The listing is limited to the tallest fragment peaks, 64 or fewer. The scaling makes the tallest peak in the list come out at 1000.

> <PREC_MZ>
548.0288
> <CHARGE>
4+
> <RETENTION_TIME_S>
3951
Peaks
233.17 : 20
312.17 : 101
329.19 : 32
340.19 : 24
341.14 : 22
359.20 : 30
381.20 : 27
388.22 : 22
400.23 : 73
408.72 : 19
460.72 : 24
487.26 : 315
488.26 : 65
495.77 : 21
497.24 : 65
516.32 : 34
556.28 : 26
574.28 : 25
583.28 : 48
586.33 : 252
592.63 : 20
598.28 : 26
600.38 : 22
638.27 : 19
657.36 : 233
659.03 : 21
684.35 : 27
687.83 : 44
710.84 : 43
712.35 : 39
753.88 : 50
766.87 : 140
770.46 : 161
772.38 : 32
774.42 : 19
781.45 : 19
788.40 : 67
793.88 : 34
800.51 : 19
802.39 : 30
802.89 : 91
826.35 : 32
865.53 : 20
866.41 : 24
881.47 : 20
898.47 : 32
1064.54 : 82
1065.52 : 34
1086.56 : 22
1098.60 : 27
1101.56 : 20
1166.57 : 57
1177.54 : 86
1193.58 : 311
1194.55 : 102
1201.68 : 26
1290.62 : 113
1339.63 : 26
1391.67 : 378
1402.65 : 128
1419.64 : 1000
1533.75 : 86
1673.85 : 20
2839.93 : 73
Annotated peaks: y3 +PGR at 329.19, y4 +A at 400.23, y5 +S at 487.26, y6 +V at 586.33, y7 +A at 657.36, y8 +L at 770.46, b8²⁺ at 497.24, b9 +A at 1064.54, b10 +E at 1193.58, b11 +P at 1290.62, b12 +E at 1419.64, b13²⁺ +L at 766.87, b14²⁺ +A at 802.39, y3-NH3 at 312.17, b6-NH3 at 772.38, b12-NH3 at 1402.65, b14-NH3²⁺ at 793.88, a12 at 1391.67, internal PEL at 340.19
Candidate: RAFREEFGAEPELAVSAPGR
How sure: 99%
Runners-up: none in contention
Mods: none
Error: -7.5 ppm
Matched intensity: 68%
Bonds covered: 10 of 19
Organism: Homo sapiens
Order taken from the database: R1-G8, P18-R20

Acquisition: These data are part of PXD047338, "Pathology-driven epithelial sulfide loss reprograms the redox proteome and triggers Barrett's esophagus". The sample was prepared from Homo sapiens. Sample details: material: esophageal biopsy. enzyme=trypsin. Instrument for these spectra: timsTOF Pro 2.